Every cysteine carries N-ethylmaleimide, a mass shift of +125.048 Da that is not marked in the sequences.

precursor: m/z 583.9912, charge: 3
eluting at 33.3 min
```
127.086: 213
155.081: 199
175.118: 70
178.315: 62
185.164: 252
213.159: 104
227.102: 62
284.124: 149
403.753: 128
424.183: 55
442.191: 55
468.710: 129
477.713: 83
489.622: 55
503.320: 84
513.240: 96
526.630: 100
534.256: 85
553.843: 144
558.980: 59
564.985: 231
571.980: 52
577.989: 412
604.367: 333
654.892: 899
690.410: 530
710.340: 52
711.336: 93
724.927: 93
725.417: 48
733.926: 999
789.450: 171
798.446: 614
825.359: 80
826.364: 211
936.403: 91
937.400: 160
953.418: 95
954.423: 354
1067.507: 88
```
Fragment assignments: y1 +R (175.118); y7(2+) (403.753); y9(2+) +AK (503.320); y10(2+) +T (553.843); y11(2+) +T (604.367); y12(2+) +T (654.892); y13(2+) +A (690.410); y14(2+) +S (733.926); y14(3+) (489.622); y15(2+) +E (798.446); y16(3+) +P (564.985); b2 +GP (155.081); b3 +E (284.124); b5 +SA (442.191); y14-H2O(2+) (724.927); y14-NH3(2+) (725.417); b5-H2O (424.183); a2 (127.086); parent-H2O(3+) (577.989); internal PE (227.102)
Leading candidate: GPESATTTAKPPRAPLR
Posterior probability: 99%
PTMs: none
Calculated monoisotopic mass: 1748.9533 Da
Share of listed intensity explained: 69%
Bonds covered: 10 of 16
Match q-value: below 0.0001
Neutral mass: 1748.952 Da
Order not fixed by the main ion series: A9-K10, P11-L16

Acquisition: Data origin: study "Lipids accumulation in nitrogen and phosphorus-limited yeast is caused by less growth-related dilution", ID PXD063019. The study's record names Yarrowia lipolytica and Rhodotorula toruloides. Recorded for this sample: strain: IFO0880; material: cells; method: label-free data-dependent acquisition, Orbitrap Fusion Lumos. Digested with trypsin. Fragmentation: HCD.